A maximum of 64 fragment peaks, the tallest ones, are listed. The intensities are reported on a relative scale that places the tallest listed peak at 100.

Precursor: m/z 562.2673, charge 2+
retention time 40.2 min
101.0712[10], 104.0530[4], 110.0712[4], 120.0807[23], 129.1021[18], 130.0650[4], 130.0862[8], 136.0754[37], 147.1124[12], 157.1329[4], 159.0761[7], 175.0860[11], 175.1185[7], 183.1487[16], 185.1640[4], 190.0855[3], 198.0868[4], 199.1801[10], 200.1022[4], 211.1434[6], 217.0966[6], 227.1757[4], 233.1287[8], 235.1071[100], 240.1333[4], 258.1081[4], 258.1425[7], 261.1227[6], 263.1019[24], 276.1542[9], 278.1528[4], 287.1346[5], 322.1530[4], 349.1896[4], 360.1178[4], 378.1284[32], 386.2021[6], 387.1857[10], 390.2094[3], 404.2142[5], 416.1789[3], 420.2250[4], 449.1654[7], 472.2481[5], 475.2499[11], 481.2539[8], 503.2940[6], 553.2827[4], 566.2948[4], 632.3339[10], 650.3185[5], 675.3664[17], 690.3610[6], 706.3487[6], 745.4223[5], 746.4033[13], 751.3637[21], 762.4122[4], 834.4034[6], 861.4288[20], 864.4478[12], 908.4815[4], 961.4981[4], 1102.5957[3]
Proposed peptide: DFDAISAQEK
Confidence: 0.99
Alternative assignments: none
Modifications: none
Molecular formula: C48H74N12O19
Error: +0.6 ppm
Intensity explained: 57%
Backbone bonds with an ion: 7 of 9
Protein's organism: Drosophila melanogaster
Measured neutral mass: 1122.520 Da
Assignments: 235.1071 [a2], 378.1284 [b3], 263.1019 [b2], 120.0807 [imm F], 861.4288 [y8], 129.1021 [y1-H2O], 675.3664 [y6], 746.4033 [y7], 147.1124 [y1], 475.2499 [y4], 101.0712 [imm Q], 387.1857 [y3-NH3], 276.1542 [y2], 130.0862 [y1-NH3], 159.0761 [internal SA], 449.1654 [b4], 258.1425 [y2-H2O], 386.2021 [y3-H2O], 287.1346 [internal SAQ], 404.2142 [y3], 200.1022 [internal AQ], 360.1178 [b3-H2O], 258.1081 [internal QE], 416.1789 [internal SAQE]

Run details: The biological source of the sample is Drosophila melanogaster. Peptides were produced with trypsin as the protease. MS instrument: Q Exactive | fragmentation: HCD.